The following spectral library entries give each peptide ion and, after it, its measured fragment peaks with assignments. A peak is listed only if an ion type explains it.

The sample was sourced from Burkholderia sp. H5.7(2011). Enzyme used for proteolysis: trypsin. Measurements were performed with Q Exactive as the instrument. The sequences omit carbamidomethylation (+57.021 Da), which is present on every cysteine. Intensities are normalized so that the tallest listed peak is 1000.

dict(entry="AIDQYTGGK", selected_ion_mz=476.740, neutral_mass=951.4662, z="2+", peaks=[(84.081, 117, "immonium K-NH3"), (86.097, 701, "immonium L/I"), (101.071, 31, "immonium Q"), (129.102, 136, "y(1)-H2O"), (136.075, 41, "immonium Y"), (147.113, 55, "y(1)"), (157.133, 1000, "a(2)"), (185.128, 203, "b(2)"), (204.134, 31, "y(2)"), (244.092, 53, "int(DQ)"), (261.156, 165, "y(3)"), (362.202, 221, "y(4)"), (525.267, 138, "y(5)"), (653.325, 73, "y(6)"), (768.352, 474, "y(7)")])
ID confidence: 0.99